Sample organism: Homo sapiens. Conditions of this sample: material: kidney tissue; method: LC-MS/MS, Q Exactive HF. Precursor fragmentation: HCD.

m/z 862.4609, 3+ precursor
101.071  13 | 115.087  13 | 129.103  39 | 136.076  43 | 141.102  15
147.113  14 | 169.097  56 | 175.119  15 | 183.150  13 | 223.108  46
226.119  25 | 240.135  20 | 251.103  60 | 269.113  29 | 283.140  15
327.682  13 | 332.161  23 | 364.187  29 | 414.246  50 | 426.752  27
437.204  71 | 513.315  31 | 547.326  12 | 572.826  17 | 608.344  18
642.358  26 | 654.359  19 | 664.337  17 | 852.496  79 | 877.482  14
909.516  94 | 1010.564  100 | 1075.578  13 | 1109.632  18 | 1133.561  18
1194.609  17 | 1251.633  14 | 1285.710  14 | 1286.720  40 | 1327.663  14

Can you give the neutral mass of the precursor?
Neutral mass: 2584.361 Da; formula: (m/z − 1.00728) × 3.

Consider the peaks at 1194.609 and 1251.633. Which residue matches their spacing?
A difference of 57.024 is observed; it matches glycine (G), residue mass 57.021.

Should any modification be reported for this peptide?
No, none to report.

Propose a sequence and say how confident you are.
SYIYEKPLAEGPQVTGPIEVPAAR
Estimated confidence: 0.99

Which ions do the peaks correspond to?
m/z 101.071: immonium Q
m/z 136.076: immonium Y
m/z 141.102: int. PA-CO
m/z 169.097: int. PA
m/z 175.119: y1
m/z 223.108: a2
m/z 226.119: int. PQ
m/z 240.135: int. PAA
m/z 251.103: b2
m/z 283.140: int. GPQ
m/z 364.187: b3
m/z 414.246: y4
m/z 426.752: y8(2+)
m/z 513.315: y5
m/z 642.358: y6
m/z 852.496: y8
m/z 909.516: y9
m/z 1010.564: y10
m/z 1109.632: y11
m/z 1194.609: b10
m/z 1251.633: b11

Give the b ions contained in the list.
b2, b3, b10 and b11.

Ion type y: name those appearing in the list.
y1, y4, y5, y6, y8, y9, y10 and y11.

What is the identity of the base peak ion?
The peak at m/z 1010.564 comes from y10, that is, the last 10 residues (TGPIEVPAAR), charge 1+.